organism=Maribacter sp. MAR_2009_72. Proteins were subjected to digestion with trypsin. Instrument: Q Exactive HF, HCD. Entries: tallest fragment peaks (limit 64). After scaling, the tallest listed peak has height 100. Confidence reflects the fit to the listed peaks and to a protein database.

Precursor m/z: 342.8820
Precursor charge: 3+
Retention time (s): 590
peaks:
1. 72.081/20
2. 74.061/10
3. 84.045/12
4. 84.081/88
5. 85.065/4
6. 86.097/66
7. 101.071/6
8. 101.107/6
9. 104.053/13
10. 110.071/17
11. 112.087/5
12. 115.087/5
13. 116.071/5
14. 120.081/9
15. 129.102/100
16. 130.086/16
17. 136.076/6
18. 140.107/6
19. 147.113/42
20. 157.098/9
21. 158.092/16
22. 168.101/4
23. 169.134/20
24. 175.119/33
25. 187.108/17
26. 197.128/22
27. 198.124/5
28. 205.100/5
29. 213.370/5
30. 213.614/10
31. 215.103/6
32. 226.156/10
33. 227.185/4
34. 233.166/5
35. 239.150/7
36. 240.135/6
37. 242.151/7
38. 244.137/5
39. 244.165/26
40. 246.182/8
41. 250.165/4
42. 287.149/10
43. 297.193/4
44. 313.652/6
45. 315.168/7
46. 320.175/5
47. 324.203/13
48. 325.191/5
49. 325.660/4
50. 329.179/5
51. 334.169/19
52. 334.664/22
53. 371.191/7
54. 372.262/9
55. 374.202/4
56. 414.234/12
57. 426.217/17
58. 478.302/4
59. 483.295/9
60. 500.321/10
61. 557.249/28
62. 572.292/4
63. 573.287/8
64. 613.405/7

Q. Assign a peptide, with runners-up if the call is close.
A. AKDVLQKPK
Probability correct: 0.99
Also possible: nothing close

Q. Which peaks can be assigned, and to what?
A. 129.102: y1-H2O, 84.081: imm(K-NH3), 86.097: imm(L/I), 147.113: y1, 244.165: y2, 72.081: imm(V), 130.086: y1-NH3, 414.234: b4, 84.045: imm(Q-NH3), 74.061: y1^2, 500.321: y4, 226.156: y2-H2O, 483.295: y4-NH3, 372.262: y3, 315.168: b3, 242.151: y4-NH3^2, 613.405: y5, 101.071: imm(Q), 101.107: imm(K), 478.302: y8^2

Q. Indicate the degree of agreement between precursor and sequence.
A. The theoretical value, m/z 342.8817, yields a relative error of +0.8 ppm.